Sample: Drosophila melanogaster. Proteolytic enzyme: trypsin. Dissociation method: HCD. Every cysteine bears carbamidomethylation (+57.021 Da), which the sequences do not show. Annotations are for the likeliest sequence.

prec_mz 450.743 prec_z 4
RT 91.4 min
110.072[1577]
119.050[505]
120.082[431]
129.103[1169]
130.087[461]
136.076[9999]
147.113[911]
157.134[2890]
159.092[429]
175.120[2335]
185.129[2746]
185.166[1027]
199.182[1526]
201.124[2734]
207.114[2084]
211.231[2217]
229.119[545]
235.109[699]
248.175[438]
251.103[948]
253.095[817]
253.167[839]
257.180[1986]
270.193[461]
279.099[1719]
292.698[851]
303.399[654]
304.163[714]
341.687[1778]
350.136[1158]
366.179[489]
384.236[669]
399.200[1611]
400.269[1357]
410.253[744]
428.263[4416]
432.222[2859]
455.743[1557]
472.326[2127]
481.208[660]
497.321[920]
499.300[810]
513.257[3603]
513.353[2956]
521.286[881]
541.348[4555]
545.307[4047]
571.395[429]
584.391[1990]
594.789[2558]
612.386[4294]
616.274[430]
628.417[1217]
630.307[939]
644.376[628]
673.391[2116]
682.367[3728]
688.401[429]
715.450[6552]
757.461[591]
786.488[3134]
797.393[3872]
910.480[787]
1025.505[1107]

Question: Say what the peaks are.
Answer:
175.120  y(1) +R
304.163  y(2) +E
432.222  y(3) +Q
545.307  y(4) +I
682.367  y(5) +H
341.687  y(5)^2+
797.393  y(6) +D
399.200  y(6)^2+
910.480  y(7) +I
455.743  y(7)^2+
1025.505  y(8) +D
513.257  y(8)^2+
594.789  y(9)^2+ +Y
630.307  y(10)^2+ +A
270.193  b(2) +LR
428.263  b(4) +GT
541.348  b(5) +I
612.386  b(6) +A
253.167  b(2)-17
410.253  b(4)-18
400.269  a(4)
513.353  a(5)
584.391  a(6)
201.124  int. DI-28
207.114  int. AY-28
229.119  int. DI
235.109  int. AY
251.103  int. YD-28
253.095  int. DH
279.099  int. YD
350.136  int. AYD
366.179  int. IDH
481.208  int. DIDH
110.072  immonium H
136.076  immonium Y

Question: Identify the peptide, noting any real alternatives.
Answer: LRGTIAYDIDHIQER
How sure: high, 99%
Not ruled out: none close
Likely also present: LASGVALLR (2+), giving b(2) 185.129, y(4) 472.326, y(5) 571.395, y(6) 628.417, y(7) 715.450, y(8) 786.488